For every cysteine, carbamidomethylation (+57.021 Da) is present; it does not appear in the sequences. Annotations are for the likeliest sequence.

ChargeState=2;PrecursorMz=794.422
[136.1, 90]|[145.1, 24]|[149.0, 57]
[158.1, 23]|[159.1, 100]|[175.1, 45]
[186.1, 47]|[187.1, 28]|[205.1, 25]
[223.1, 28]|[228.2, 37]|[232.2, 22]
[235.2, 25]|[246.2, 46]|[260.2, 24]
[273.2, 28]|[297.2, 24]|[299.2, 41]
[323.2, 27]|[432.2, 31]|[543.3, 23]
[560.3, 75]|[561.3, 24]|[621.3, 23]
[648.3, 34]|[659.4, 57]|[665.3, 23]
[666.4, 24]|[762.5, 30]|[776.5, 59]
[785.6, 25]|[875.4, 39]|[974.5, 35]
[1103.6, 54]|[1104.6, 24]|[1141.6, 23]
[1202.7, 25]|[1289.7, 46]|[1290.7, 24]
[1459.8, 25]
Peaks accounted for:
175.1  y1 +R
232.2  y2 +G
432.2  y4 +AE
648.3  y6 +TD
762.5  y7 +N
875.4  y8 +L
974.5  y9 +V
1103.6  y10 +E
1202.7  y11 +V
1289.7  y12 +S
1459.8  y14 +GL
186.1  b2 +KG
299.2  b3 +L
543.3  y10-H2O(2+)
158.1  a2 or y1-NH3
785.6  prec-H2O(2+)
1104.6  y10 iso1
1290.7  y12 iso1
Best match: KGLSVEVLNTDAEGR 99%
Mods: none; Elemental formula: C66H114N20O25; Monoisotopic mass: 1586.8264 Da; Cleavages seen: 12 of 14; Protein match: Cytosolic leucyl aminopeptidase, putative (Tb08.28F14.550, Q57W67); Residues whose order the peaks leave open: T10-D11, A12-E13

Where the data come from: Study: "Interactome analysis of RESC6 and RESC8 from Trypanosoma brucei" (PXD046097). In terms of species, the sample is from Trypanosoma brucei. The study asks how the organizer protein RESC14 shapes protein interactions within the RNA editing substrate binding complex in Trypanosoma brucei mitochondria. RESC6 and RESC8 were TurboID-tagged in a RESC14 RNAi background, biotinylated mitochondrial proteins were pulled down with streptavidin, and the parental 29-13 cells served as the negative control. The proteins underwent trypsin digestion. Fragmentation by HCD; spectra measured on Orbitrap Fusion Lumos. Expect fragment mass errors of up to 0.5 m/z.